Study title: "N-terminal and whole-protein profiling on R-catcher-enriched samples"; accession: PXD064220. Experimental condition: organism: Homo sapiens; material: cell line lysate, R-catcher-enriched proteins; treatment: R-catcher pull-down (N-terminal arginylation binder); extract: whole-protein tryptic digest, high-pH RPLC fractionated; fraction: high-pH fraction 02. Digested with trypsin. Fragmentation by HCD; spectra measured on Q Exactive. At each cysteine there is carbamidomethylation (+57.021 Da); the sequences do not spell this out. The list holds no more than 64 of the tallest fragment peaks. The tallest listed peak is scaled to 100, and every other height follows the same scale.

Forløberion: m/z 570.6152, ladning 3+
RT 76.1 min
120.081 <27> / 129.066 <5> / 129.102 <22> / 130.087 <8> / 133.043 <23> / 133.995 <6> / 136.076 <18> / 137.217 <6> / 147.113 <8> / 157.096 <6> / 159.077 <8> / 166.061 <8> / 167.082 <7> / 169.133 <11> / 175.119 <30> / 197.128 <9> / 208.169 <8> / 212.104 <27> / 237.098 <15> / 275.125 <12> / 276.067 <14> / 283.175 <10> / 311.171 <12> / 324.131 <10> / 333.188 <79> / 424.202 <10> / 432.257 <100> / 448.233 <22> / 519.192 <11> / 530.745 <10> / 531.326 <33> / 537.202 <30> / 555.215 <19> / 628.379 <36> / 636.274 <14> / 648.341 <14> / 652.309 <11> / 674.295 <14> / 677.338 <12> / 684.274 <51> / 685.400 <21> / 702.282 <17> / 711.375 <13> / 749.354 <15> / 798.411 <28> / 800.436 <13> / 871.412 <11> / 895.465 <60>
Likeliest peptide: [+27.9949]-HASSGSFLPSANEHLK
Match probability: 0.85
Modifications: formylation on the N-terminus
Molecular formula: C74H112N22O25
Calculated mass: 1708.8169 Da
Backbone bonds with an ion: 9 of 15
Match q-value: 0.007
Measured neutral mass: 1708.824 Da
Peaks accounted for:
120.081 <27> (immonium F) / 129.066 <5> (n/a) / 129.102 <22> (y1-H2O) / 130.087 <8> (y1-NH3) / 133.043 <23> (n/a) / 133.995 <6> (n/a) / 136.076 <18> (n/a) / 137.217 <6> (n/a) / 147.113 <8> (y1) / 157.096 <6> (n/a) / 159.077 <8> (n/a) / 166.061 <8> (b1) / 167.082 <7> (n/a) / 169.133 <11> (n/a) / 175.119 <30> (n/a) / 197.128 <9> (n/a) / 208.169 <8> (n/a) / 212.104 <27> (n/a) / 237.098 <15> (b2) / 275.125 <12> (n/a) / 276.067 <14> (n/a) / 283.175 <10> (n/a) / 311.171 <12> (n/a) / 324.131 <10> (b3) / 333.188 <79> (n/a) / 424.202 <10> (n/a) / 432.257 <100> (n/a) / 448.233 <22> (y8++) / 519.192 <11> (n/a) / 530.745 <10> (n/a) / 531.326 <33> (n/a) / 537.202 <30> (b6-H2O) / 555.215 <19> (b6) / 628.379 <36> (n/a) / 636.274 <14> (int(PSANEH)) / 648.341 <14> (n/a) / 652.309 <11> (n/a) / 674.295 <14> (n/a) / 677.338 <12> (n/a) / 684.274 <51> (b7-H2O) / 685.400 <21> (n/a) / 702.282 <17> (b7) / 711.375 <13> (y6) / 749.354 <15> (n/a) / 798.411 <28> (y7) / 800.436 <13> (n/a) / 871.412 <11> (n/a) / 895.465 <60> (y8)